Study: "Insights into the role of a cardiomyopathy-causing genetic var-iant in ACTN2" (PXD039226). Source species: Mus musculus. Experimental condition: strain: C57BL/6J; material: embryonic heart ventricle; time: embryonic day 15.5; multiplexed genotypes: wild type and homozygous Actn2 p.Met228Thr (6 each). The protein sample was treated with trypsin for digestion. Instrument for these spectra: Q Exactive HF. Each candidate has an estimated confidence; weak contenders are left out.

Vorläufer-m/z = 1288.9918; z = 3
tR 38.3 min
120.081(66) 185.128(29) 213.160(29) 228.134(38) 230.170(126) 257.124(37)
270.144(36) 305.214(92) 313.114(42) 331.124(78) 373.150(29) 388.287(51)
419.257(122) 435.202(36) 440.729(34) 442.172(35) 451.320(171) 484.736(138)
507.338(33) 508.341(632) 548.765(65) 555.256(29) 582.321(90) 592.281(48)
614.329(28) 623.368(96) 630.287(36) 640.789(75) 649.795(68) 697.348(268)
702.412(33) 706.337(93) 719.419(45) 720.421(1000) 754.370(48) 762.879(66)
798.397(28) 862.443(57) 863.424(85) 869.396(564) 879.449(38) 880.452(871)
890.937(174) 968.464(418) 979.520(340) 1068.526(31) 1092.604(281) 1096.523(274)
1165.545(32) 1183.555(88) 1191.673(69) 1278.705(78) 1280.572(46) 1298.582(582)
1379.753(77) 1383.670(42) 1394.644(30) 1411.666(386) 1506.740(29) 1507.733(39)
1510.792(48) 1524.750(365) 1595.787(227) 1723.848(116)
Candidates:
* [+304.2071]-NYDGDVQSDILAQGFGSLGLMTSVLVC[+57.0215]PDGK[+304.2071] (prob. 99%)
Mods: a TMTpro tag on the N-terminus, carbamidomethylation on C27 and a TMTpro tag on K31 | Formula: C156[13C]14H272N38[15N]4O55S2 | Theoretical neutral mass: 3863.9571 Da | Share of listed intensity explained: 86% | Bond coverage: 24 of 30 | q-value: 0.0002
Fragment ions: 120.081 Imm-F; 185.128 int. LA; 213.160 int. VL; 228.134 int. VQ; 257.124 int. AQG; 305.214 whole tag; 313.114 int. QSD-H2O; 331.124 int. QSD; 419.257 b1; 440.729 y5²⁺; 451.320 y1; 508.341 y2; 582.321 b2; 623.368 y3; 697.348 b3; 702.412 y4-H2O; 720.421 y4; 754.370 b4; 862.443 y5-H2O; 863.424 y5-NH3; 869.396 b5; 880.452 y5; 968.464 b6; 979.520 y6; 1068.526 a7; 1092.604 y7; 1096.523 b7; 1165.545 b8-H2O; 1183.555 b8; 1191.673 y8; 1278.705 y9; 1280.572 b9-H2O; 1298.582 b9; 1379.753 y10; 1383.670 a10; 1394.644 b10-NH3; 1411.666 b10; 1506.740 b11-H2O; 1507.733 b11-NH3; 1510.792 y11; 1524.750 b11; 1595.787 b12; 1723.848 b13